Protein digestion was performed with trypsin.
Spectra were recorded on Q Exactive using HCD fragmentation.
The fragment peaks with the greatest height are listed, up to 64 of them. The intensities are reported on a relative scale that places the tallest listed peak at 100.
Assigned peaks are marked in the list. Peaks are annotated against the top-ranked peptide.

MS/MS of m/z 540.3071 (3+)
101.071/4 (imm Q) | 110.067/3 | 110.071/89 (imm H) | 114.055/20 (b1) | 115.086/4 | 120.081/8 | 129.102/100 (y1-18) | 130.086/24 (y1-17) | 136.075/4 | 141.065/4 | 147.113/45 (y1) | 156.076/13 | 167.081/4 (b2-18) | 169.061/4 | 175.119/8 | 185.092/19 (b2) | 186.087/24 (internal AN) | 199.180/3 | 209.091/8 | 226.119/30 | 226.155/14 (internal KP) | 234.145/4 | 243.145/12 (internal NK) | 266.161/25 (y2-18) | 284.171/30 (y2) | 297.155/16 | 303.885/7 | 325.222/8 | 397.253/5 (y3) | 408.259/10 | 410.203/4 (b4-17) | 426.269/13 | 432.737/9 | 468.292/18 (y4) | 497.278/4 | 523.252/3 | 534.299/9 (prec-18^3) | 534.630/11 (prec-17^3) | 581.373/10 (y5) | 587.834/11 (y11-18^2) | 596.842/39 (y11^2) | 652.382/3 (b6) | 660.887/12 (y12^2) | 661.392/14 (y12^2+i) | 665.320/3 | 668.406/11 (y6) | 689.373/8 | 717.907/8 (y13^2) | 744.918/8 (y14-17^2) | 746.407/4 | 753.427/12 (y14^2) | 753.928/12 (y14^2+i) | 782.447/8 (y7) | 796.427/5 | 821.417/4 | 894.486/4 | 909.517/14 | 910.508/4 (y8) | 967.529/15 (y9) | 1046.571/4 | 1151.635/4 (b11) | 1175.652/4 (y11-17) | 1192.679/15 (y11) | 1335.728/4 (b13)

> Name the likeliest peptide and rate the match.
(ac)-AANKPKGQNSLALHK, 99%

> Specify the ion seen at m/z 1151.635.
The peak at m/z 1151.635 belongs to b11, i.e. the first 11 residues (AANKPKGQNSL), charge 1+.

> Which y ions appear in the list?
y1, y2, y3, y4, y5, y6, y7, y8, y9, y11, y12, y13 and y14.